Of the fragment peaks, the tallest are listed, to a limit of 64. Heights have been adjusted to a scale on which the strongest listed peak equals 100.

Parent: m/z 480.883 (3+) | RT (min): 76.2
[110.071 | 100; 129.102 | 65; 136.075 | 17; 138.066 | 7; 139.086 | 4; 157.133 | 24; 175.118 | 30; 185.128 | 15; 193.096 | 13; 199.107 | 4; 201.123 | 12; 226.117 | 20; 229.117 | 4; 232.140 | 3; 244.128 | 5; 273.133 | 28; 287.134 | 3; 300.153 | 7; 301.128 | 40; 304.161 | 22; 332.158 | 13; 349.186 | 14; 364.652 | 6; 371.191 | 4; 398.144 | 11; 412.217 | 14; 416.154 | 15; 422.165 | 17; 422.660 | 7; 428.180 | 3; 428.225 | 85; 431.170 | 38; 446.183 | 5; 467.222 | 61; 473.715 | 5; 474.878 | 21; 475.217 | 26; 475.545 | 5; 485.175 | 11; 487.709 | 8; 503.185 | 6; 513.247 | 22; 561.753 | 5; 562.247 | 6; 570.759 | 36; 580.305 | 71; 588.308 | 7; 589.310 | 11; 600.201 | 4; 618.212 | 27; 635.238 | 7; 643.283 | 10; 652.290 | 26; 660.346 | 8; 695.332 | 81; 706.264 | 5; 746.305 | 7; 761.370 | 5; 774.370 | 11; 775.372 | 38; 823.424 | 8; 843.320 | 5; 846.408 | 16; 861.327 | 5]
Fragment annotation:
110.071 immonium H
695.332 y5
580.305 y4
467.222 y3
301.128 b2
431.170 b7^2+
570.759 y9^2+
175.118 y1
273.133 a2
618.212 b5
475.217 parent-H2O^3+ isotope
652.290 y10^2+
513.247 y8^2+
304.161 y2
474.878 parent-H2O^3+
422.165 b7-H2O^2+
136.075 immonium Y
416.154 b3
412.217 y6^2+
201.123 int. DL-CO
398.144 b3-H2O
485.175 b4-H2O
643.283 y10-H2O^2+
487.709 b8^2+
823.424 y6
746.305 b6
422.660 b7-NH3^2+
364.652 b6-H2O^2+
503.185 b4
562.247 y9-NH3^2+
561.753 y9-H2O^2+
244.128 int. DK
861.327 b7
446.183 int. N[Deamidated]SDK
843.320 b7-H2O
600.201 b5-H2O
229.117 int. DL
287.134 y2-NH3
Best match: HYN[Deamidated]SDKDLYER
Probability correct: 0.99
Modified residues: deamidation on N3
Calculated mass: 1439.6317 Da
Explained intensity: 67%
Bonds covered: 10 of 10
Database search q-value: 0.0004
Neutral mass: 1439.627 Da

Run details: Conditions of this sample: organism: Synechococcus; treatment: cyanophage infection. Digestion protease: trypsin. The fragmentation method was HCD, and the measurements were made on Q Exactive.